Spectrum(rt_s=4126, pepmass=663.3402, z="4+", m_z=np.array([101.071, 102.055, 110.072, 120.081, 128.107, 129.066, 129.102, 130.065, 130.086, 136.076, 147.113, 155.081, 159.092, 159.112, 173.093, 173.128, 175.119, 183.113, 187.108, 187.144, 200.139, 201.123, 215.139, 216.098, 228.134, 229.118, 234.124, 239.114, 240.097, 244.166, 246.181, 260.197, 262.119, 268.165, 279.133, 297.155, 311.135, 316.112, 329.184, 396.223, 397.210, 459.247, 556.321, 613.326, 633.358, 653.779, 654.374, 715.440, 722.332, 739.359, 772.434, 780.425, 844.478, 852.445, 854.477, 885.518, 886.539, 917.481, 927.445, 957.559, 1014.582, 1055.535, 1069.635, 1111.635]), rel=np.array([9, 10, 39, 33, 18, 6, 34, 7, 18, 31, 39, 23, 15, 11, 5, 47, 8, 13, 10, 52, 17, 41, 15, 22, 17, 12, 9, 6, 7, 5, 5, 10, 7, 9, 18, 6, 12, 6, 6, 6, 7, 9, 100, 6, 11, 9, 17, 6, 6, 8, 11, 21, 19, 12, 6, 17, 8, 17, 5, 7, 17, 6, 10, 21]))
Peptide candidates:
1) VTNLNFETTKDDLELHFSAAGTVK, probability 0.90
PTMs: none
Chemical formula: C117H184N30O40
Calculated monoisotopic mass: 2649.3286 Da
Backbone bonds with an ion: 6 of 23
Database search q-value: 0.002
Neutral mass: 2649.332 Da
Termini: one end was not made by the enzyme
Interpreted peaks:
102.055  Imm-E
110.072  Imm-H
120.081  Imm-F
129.102  y(1)-H2O
130.086  y(1)-NH3
147.113  y(1)
173.128  a(2)
183.113  b(2)-H2O
201.123  b(2)
246.181  y(2)
297.155  b(3)-H2O
329.184  internal-TNL
459.247  y(9)^2
633.358  y(7)
780.425  y(8)
917.481  y(9)
927.445  b(16)-NH3^2

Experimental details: Source organism: Drosophila melanogaster. Digestion: trypsin. Spectra were recorded on Q Exactive using HCD fragmentation.